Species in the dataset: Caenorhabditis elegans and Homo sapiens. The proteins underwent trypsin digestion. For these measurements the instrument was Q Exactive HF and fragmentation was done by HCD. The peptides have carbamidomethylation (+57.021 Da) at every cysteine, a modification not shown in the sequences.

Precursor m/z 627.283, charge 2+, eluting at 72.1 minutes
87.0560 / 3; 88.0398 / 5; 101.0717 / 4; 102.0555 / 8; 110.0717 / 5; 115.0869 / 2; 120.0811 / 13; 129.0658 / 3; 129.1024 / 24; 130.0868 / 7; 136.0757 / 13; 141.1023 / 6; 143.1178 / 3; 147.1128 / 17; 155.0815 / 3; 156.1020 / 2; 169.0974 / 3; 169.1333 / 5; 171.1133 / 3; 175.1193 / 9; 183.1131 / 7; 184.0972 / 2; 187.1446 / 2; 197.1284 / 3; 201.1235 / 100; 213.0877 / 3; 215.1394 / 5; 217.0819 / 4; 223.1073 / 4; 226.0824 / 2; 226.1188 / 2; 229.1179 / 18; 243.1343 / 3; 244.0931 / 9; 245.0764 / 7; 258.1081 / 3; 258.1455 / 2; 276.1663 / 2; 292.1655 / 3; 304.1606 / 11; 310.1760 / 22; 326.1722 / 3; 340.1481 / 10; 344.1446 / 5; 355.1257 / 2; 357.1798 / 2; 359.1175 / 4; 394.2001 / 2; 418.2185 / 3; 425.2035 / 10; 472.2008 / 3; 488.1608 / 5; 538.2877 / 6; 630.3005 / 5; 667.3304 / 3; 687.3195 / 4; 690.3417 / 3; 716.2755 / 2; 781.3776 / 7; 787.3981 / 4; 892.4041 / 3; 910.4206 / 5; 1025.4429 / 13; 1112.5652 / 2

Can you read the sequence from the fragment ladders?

The precursor has m/z 627.283 and charge 2+, which gives a neutral mass of 1252.551 Da.

We read the y series from the C-terminus, starting from water plus a proton (19.018):
y1 147.1128: +128.0950 = K
y2 310.1760: +163.0632 = Y
y3 425.2035: +115.0275 = D
y4 538.2877: +113.0842 = L/I
y5 667.3304: +129.0427 = E
y6 781.3776: +114.0472 = N
y7 910.4206: +129.0430 = E
y8 1025.4429: +115.0223 = D
What remains between the final y ion and the whole peptide (MH+)? 228.12 = a gap that could be D + L/I, or E + V

b ladder, starting at 1.007 for a proton, read from the N-terminus:
b2 229.1179: +228.1106 = a gap that could be D + L/I, or E + V, or M + P
b3 344.1446: +115.0267 = D
b ion 716.2755: +372.1309 = residues not identified by this step

Result: {228.1106}DENELDYK, incomplete where a mass is shown. L is written for L/I.

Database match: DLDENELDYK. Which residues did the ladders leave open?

- DL: calculated 228.111, observed 228.1106
Its calculated mass is 1252.546 Da, and the precursor gives 1252.551.

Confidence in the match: very strong
Ion assignments: 87.06 -> N immonium; 88.04 -> a1+; 102.06 -> E immonium; 129.10 -> y1-H2O+; 130.09 -> y1-NH3+; 136.08 -> Y immonium; 147.11 -> y1+; 201.12 -> a2+; 215.14 -> internal EL-CO; 217.08 -> internal DE-CO; 226.08 -> internal EN-H2O; 229.12 -> b2+; 243.13 -> internal EL; 244.09 -> internal EN; 245.08 -> internal DE; 292.17 -> y2-H2O+; 310.18 -> y2+; 344.14 -> b3+; 357.18 -> internal NEL; 359.12 -> internal DEN; 425.20 -> y3+; 472.20 -> internal LDEN; 488.16 -> internal DENE; 538.29 -> y4+; 667.33 -> y5+; 716.28 -> b6+; 781.38 -> y6+; 892.40 -> y7-H2O+; 910.42 -> y7+; 1025.44 -> y8+